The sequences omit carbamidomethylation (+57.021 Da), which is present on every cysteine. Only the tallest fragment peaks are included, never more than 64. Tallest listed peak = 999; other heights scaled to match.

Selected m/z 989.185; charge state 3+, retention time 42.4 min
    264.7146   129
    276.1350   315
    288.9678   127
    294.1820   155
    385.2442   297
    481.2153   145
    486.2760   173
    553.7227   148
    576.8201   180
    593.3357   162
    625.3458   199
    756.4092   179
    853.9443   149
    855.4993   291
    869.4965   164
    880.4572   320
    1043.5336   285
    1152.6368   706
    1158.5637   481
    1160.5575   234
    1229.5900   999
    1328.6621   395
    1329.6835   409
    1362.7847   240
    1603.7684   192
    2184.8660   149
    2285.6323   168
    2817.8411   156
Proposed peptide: TIVAINKDPEAPIFQVADYGMVADLFK
Confidence in the match: 90%
Mods: none
Molecular formula: C137H213N31O40S
Calculated monoisotopic mass: 2964.5307 Da
Cleavages seen: 12 of 26
From protein: Electron transfer flavoprotein subunit alpha (etfA, Q1CZW7)
Species: Myxococcus xanthus
What each peak is: FQ internal at 276.1350, y2 at 294.1820, b4 at 385.2442, PIFQ internal at 486.2760, b11++ at 576.8201, y5 at 593.3357, b12++ at 625.3458, b8 at 855.4993, y8 at 880.4572, y9 at 1043.5336, b11 at 1152.6368, y10 at 1158.5637, y11 at 1229.5900, y12 at 1328.6621, b13 at 1362.7847, y14 at 1603.7684

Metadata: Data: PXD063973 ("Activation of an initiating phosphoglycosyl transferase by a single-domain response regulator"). The material is from Myxococcus xanthus DK 1622. The sample: strain: DK1622 background; material: cells. Digestion was done with trypsin. Spectra were recorded on Orbitrap Exploris 480 using HCD fragmentation.